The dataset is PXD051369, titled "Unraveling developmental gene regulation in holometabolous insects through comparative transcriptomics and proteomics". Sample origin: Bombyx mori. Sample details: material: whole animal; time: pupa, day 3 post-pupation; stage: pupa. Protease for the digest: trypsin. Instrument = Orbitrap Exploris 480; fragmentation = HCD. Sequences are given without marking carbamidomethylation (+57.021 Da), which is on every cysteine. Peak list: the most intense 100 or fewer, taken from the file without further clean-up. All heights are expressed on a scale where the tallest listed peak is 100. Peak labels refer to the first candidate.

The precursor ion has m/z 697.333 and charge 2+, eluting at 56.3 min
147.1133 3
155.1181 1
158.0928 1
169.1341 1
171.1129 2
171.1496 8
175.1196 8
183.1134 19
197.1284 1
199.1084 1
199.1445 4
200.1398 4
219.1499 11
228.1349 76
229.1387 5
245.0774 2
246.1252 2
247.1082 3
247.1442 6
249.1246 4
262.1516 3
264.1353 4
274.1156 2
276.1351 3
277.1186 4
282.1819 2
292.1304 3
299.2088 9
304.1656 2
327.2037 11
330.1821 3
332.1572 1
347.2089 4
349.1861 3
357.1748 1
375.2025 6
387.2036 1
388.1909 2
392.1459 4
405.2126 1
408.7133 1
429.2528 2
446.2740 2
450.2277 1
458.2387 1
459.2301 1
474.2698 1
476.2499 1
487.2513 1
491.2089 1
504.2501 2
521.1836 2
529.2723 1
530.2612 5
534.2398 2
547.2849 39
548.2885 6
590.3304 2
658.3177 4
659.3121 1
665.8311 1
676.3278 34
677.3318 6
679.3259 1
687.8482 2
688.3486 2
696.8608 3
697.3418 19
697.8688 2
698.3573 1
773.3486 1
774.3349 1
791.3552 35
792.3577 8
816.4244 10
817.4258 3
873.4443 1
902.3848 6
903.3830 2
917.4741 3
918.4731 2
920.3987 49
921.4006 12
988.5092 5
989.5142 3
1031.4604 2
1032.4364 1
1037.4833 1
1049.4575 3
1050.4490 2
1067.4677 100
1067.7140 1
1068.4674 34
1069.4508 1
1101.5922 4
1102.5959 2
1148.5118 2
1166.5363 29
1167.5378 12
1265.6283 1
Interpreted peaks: 175.1196 -> y1 | 262.1516 -> y2 | 349.1861 -> y3 | 450.2277 -> y4 | 547.2849 -> y5 | 676.3278 -> y6 | 791.3552 -> y7 | 920.3987 -> y8 | 1067.4677 -> y9 | 534.2398 -> y9++ | 1166.5363 -> y10 | 228.1349 -> b3 | 327.2037 -> b4 | 474.2698 -> b5 | 158.0928 -> y1-NH3 | 332.1572 -> y3-NH3 | 529.2723 -> y5-H2O | 530.2612 -> y5-NH3 | 658.3177 -> y6-H2O | 773.3486 -> y7-H2O | 774.3349 -> y7-NH3 | 902.3848 -> y8-H2O | 1049.4575 -> y9-H2O | 200.1398 -> a3 | 299.2088 -> a4 | 446.2740 -> a5 | 171.1129 -> int. AV | 171.1496 -> int. VV-CO | 199.1084 -> int. PT | 199.1445 -> int. VV | 219.1499 -> int. VF-CO | 245.0774 -> int. ED | 247.1442 -> int. VF | 249.1246 -> int. FE-CO | 277.1186 -> int. FE | 392.1459 -> int. FED | 229.1387 -> b3 isotope | 548.2885 -> y5 isotope | 677.3318 -> y6 isotope | 792.3577 -> y7 isotope | 903.3830 -> y8-H2O isotope | 921.4006 -> y8 isotope | 1068.4674 -> y9 isotope | 1167.5378 -> y10 isotope
Candidates:
1. GAVVFEDEPTSSR (prob. 0.99)
Modifications: none
Formula: C59H92N16O23
Backbone bonds with an ion: 10 of 12
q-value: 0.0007
Observed mass: 1392.651 Da